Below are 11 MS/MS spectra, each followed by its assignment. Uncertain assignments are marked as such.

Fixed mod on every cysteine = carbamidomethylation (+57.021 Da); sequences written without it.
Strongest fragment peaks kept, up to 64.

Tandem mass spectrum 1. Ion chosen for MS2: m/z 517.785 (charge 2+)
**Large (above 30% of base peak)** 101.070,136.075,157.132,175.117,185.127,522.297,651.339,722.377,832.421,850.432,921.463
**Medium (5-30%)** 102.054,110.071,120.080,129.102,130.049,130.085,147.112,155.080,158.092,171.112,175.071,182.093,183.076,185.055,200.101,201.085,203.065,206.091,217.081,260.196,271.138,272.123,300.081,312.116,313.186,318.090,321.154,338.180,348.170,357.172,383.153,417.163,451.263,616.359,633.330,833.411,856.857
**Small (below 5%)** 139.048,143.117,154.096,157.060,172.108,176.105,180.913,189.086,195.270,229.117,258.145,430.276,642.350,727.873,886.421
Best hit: IAQAEALYR
P(correct): 0.99
Mods: none
Elemental formula: C46H75N13O14
Intensity explained: 68%
Precursor neutral mass: 1033.555 Da
Annotation:
722.377: y6
832.421: y7-H2O
522.297: y4
157.132: a2
850.432: y7
101.070: imm. Q
175.117: y1
136.075: imm. Y
651.339: y5
185.127: b2
921.463: y8
833.411: y7-NH3
200.101: AQ internal
183.076: AE-H2O internal
338.180: y2
451.263: y3
313.186: b3
201.085: AE internal
158.092: y1-NH3
321.154: y2-NH3
272.123: AEA internal
102.054: imm. E
633.330: y5-H2O
271.138: AQA internal
172.108: AQ-CO internal

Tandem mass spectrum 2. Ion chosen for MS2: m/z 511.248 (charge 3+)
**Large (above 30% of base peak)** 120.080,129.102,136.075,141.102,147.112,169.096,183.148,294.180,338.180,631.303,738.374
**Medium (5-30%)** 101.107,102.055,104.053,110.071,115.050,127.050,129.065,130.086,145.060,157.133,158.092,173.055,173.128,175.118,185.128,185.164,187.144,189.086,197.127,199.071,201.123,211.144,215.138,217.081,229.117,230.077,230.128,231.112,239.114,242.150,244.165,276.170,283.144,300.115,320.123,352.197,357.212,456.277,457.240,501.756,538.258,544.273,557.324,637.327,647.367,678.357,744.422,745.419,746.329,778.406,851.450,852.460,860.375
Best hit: KVEVTDGGDSSYFK
P(correct): 0.99
Mods: none
Elemental formula: C67H102N16O25
Intensity explained: 37%
Precursor neutral mass: 1530.722 Da
Annotation:
129.102: y1-H2O
294.180: y2
136.075: imm. Y
147.112: y1
631.303: y5
120.080: imm. F
130.086: y1-NH3
456.277: b4
357.212: b3
544.273: y4
211.144: b2-NH3
746.329: y6
457.240: y3
276.170: y2-H2O
101.107: a1
102.055: imm. E
557.324: b5
860.375: y8
230.077: DGG internal

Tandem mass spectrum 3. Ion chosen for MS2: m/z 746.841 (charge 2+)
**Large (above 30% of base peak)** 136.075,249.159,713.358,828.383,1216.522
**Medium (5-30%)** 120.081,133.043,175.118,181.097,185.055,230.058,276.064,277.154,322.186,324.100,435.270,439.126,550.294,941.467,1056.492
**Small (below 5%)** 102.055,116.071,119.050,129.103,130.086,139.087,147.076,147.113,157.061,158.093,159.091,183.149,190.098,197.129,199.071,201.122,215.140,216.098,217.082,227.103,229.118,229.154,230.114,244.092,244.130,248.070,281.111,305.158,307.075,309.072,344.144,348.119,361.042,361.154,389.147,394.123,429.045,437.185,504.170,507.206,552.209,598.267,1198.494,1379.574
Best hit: IYCDIDYDIFR
P(correct): 0.99
Mods: only the fixed ones
Elemental formula: C68H97N15O21S
Intensity explained: 84%
Precursor neutral mass: 1491.667 Da
Annotation:
136.075: imm. Y
249.159: a2
1216.522: y9
713.358: y5
828.383: y6
1056.492: y8
941.467: y7
276.064: CD internal
133.043: imm. C(cam)
435.270: y3
175.118: y1
277.154: b2
120.081: imm. F
439.126: YCD internal
550.294: y4
322.186: y2
324.100: YC internal
201.122: DI-CO internal
389.147: CDI internal
504.170: CDID internal
305.158: y2-NH3
394.123: DYD internal
437.185: b3
229.118: DI internal
248.070: CD-CO internal
158.093: y1-NH3
1379.574: y10
552.209: b4
507.206: DIDY internal
344.144: DID internal

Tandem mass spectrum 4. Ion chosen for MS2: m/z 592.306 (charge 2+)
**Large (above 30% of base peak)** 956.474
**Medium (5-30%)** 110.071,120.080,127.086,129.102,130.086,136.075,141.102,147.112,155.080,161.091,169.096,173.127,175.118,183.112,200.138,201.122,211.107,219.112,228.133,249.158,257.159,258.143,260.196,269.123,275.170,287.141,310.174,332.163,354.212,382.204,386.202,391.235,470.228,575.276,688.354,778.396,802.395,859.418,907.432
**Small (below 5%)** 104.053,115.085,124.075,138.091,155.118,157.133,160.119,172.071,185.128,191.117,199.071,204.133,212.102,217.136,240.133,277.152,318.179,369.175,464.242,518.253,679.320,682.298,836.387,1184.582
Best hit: INPGNIGNEQK
P(correct): 0.99
Mods: none
Elemental formula: C49H82N16O18
Intensity explained: 56%
Precursor neutral mass: 1182.597 Da
Annotation:
956.474: y9
575.276: y5
129.102: y1-H2O
269.123: NPG internal
859.418: y8
147.112: y1
228.133: b2
211.107: b2-NH3
257.159: y2-H2O
688.354: y6
130.086: y1-NH3
155.080: PG internal
802.395: y7
200.138: a2
354.212: a4
275.170: y2
382.204: b4
258.143: y2-NH3
386.202: y3-H2O
127.086: PG-CO internal
470.228: y9-NH3²⁺
172.071: GN internal
518.253: y4
212.102: NP internal

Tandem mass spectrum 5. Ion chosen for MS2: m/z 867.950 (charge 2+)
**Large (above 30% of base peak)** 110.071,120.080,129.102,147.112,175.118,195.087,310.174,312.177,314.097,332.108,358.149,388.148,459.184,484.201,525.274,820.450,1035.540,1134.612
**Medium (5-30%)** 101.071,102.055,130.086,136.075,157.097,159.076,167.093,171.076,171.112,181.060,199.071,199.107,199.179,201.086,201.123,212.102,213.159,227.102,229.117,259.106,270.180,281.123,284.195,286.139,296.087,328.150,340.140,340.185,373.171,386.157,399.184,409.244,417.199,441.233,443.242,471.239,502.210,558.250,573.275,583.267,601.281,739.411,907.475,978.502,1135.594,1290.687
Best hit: ESDIGVVGASPNSLVYK
P(correct): 0.99
Mods: none
Elemental formula: C76H123N19O27
Intensity explained: 42%
Precursor neutral mass: 1733.885 Da
Annotation:
1035.540: y10
310.174: y2
484.201: b5-H2O
129.102: y1-H2O
332.108: b3
820.450: y7
1134.612: y11
314.097: b3-H2O
147.112: y1
136.075: imm. Y
907.475: y8
286.139: DIG internal
601.281: b6
130.086: y1-NH3
102.055: a1
1290.687: y13
583.267: b6-H2O
502.210: b5
270.180: IGV internal
978.502: y9
409.244: y3
373.171: SDIG internal
199.071: b2-H2O

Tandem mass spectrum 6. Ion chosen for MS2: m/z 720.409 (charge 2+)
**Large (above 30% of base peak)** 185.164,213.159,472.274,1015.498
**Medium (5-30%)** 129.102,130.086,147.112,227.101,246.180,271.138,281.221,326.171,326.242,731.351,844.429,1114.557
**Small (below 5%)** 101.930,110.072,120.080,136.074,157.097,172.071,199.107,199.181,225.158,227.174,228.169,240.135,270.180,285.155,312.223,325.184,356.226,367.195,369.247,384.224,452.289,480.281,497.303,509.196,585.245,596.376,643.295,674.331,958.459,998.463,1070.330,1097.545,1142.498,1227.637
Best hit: VIIVGNLGSDPEVK
P(correct): 0.99
Mods: none
Elemental formula: C64H110N16O21
Intensity explained: 91%
Precursor neutral mass: 1438.803 Da
Annotation:
213.159: b2
185.164: a2
472.274: y4
1015.498: y10
326.242: b3
731.351: y7
246.180: y2
227.101: PE internal
1114.557: y11
326.171: PEV internal
844.429: y8
147.112: y1
271.138: VGN internal
129.102: y1-H2O
130.086: y1-NH3
1227.637: y12
674.331: y6
285.155: GNL internal
227.174: II internal
270.180: IVG internal
199.181: II-CO internal
199.107: PE-CO internal
384.224: IVGN internal
172.071: GN internal
228.169: y2-H2O
596.376: b6
998.463: y10-NH3
157.097: VG internal
1097.545: y11-NH3

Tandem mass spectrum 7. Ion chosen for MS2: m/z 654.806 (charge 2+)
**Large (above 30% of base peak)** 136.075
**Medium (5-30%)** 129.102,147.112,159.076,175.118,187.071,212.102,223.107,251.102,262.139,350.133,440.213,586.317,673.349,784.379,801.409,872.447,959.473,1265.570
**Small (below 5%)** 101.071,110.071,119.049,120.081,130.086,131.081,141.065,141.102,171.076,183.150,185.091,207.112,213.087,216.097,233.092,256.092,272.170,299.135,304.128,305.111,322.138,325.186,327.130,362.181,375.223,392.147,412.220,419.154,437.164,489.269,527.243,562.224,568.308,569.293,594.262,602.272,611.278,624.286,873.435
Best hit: DAYSAQSPNIDK
P(correct): 0.50
Other candidates: DAYSAQSPNLDK (prob. 0.50)
I/L variants: identical fragment masses.
Precursor neutral mass: 1307.597 Da
Annotation for the leading candidate:
136.075: imm. Y
586.317: y5
959.473: y9
673.349: y6
159.076: a2
187.071: b2
872.447: y8
440.213: PNID internal
129.102: y1-H2O
212.102: PN internal
262.139: y2
801.409: y7
251.102: YS internal
784.379: y7-NH3
350.133: b3
223.107: YS-CO internal
147.112: y1
233.092: YS-H2O internal
185.091: SP internal
375.223: y3
130.086: y1-NH3
325.186: PNI internal
419.154: b4-H2O
101.071: imm. Q
569.293: y5-NH3
299.135: SPN internal
412.220: SPNI internal
216.097: QS internal
322.138: a3
437.164: b4
568.308: y5-H2O
489.269: y4

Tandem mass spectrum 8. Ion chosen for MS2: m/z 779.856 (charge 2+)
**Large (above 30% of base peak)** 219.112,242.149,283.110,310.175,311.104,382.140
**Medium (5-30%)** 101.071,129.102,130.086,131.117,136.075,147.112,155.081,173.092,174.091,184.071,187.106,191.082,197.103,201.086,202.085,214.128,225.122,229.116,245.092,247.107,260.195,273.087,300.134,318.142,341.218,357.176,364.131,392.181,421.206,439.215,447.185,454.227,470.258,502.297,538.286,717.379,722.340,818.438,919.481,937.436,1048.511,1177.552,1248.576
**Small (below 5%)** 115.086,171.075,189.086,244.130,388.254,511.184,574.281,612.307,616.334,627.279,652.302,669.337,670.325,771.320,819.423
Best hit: M(+15.99)YAEETTTNNQIK
P(correct): 0.99
Mods: oxidation on M1
Elemental formula: C64H103N17O26S
Intensity explained: 48%
Precursor neutral mass: 1557.697 Da
Annotation:
283.110: a2
311.104: b2
382.140: b3
318.142: b3-CH4SO
919.481: y8
1177.552: y10
247.107: b2-CH4SO
147.112: y1
129.102: y1-H2O
136.075: imm. Y
818.438: y7
1048.511: y9
717.379: y6
130.086: y1-NH3
260.195: y2
502.297: y4
364.131: b3-H2O
447.185: b4-CH4SO
101.071: imm. Q
388.254: y3
616.334: y5
511.184: b4

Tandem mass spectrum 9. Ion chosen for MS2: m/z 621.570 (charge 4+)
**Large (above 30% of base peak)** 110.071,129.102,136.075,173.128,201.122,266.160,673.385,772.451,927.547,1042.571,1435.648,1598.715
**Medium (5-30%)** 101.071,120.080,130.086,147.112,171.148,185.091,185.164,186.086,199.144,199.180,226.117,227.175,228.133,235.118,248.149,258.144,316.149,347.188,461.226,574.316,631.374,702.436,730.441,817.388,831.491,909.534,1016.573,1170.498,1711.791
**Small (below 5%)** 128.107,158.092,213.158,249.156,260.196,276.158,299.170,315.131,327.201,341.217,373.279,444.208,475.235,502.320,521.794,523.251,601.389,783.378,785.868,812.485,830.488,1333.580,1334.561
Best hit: HKPSYTPHVDTGDYIVVINAEK
P(correct): 0.90
Mods: none
Elemental formula: C112H171N29O35
Intensity explained: 44%
Precursor neutral mass: 2482.251 Da
Annotation:
129.102: y1-H2O
136.075: imm. Y
1435.648: b13
110.071: imm. H
1598.715: b14
772.451: y7
266.160: b2
673.385: y6
574.316: y5
147.112: y1
316.149: VDT internal
347.188: y3
1711.791: b15
248.149: b2-H2O
130.086: y1-NH3
258.144: y2-H2O
299.170: INA internal
315.131: NAE internal
327.201: VIN internal
444.208: y4-NH3
276.158: y2

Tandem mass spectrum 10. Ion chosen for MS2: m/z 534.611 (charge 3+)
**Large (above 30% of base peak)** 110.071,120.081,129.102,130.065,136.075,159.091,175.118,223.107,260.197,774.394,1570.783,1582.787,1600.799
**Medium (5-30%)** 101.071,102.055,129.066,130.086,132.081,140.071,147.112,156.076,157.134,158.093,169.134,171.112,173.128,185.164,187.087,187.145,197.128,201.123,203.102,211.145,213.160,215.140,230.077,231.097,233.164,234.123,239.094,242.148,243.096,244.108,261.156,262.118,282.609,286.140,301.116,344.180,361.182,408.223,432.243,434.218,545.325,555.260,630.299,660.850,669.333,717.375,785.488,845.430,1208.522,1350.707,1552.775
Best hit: TELVAGWAGGDIGDLK
P(correct): 0.99
Mods: none
Elemental formula: C71H112N18O24
Intensity explained: 27%
Precursor neutral mass: 1600.811 Da
Annotation:
159.091: imm. W
129.102: y1-H2O
774.394: y8
260.197: y2
231.097: b2
147.112: y1
203.102: a2
130.086: y1-NH3
545.325: y5
432.243: y4
845.430: y9
286.140: GDI internal
344.180: b3
102.055: imm. E
230.077: GGD internal
717.375: y7

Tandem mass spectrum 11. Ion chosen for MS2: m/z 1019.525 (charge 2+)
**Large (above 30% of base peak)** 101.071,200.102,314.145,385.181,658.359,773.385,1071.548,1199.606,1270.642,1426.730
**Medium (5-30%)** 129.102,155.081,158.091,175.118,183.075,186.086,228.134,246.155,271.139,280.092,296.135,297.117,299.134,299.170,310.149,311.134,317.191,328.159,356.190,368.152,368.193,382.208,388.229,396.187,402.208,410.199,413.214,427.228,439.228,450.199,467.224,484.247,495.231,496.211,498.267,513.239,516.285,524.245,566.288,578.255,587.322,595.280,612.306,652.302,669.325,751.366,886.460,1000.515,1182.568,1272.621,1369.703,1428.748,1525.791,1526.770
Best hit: NAQAQVGVAQANIDAAQAAAR
P(correct): 0.99
Mods: none
Elemental formula: C83H140N30O30
Intensity explained: 82%
Precursor neutral mass: 2037.035 Da
Annotation:
314.145: b3
1426.730: y15
1270.642: y13
385.181: b4
658.359: y7
101.071: imm. Q
1071.548: y11
200.102: AQ internal
773.385: y8
1199.606: y12
1000.515: y10
595.280: b6-NH3
297.117: b3-NH3
186.086: b2
328.159: QAQ internal
513.239: b5
496.211: b5-NH3
612.306: b6
175.118: y1
388.229: y4
587.322: y6
158.091: a2
317.191: y3
652.302: b7-NH3
246.155: y2
368.152: b4-NH3
271.139: AQA internal
516.285: y5
1525.791: y16
751.366: b8-NH3
356.190: AQVG internal
299.170: AQV internal
1369.703: y14
296.135: b3-H2O
427.228: QAQV internal
669.325: b7
228.134: QV internal
495.231: b5-H2O

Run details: The protein sample was treated with trypsin for digestion. The peptides were measured on Q Exactive. Processing: isotope clusters collapsed and converted to charge 1; other peaks left as measured.